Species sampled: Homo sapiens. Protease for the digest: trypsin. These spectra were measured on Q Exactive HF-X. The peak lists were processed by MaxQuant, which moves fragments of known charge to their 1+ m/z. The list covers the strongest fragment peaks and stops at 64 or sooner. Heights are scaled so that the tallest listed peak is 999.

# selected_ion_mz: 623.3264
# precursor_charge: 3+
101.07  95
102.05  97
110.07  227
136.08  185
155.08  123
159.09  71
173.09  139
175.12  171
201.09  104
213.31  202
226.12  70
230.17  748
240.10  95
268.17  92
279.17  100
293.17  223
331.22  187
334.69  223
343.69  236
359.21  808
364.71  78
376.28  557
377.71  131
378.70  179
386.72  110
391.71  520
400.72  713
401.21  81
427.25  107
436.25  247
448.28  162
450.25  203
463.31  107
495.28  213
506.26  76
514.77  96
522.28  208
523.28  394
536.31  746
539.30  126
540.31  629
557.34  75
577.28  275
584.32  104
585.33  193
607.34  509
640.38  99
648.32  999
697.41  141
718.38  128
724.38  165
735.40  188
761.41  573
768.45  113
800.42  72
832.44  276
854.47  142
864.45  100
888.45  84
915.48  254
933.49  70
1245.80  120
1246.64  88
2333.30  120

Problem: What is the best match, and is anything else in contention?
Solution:
  (+229.16)-AM(+15.99)EALATAEQAC(+57.02)K(+229.16) (99%)

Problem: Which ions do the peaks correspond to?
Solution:
m/z 648.32: b4
m/z 230.17: whole tag
m/z 536.31: y2
m/z 761.41: b5
m/z 376.28: y1
m/z 607.34: y3
m/z 832.44: b6
m/z 577.28: b3
m/z 915.48: b7-H2O
m/z 735.40: y4
m/z 697.41: b5-CH4SO
m/z 718.38: y4-NH3
m/z 768.45: b6-CH4SO
m/z 584.32: b4-CH4SO
m/z 864.45: y5
m/z 102.05: imm(E)
m/z 101.07: imm(Q)
m/z 933.49: b7

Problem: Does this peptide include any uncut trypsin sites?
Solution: Missed sites: 0.

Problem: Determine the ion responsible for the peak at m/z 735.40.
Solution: m/z 735.40 is due to y4, that is, the last 4 residues (QACK), charge 1+.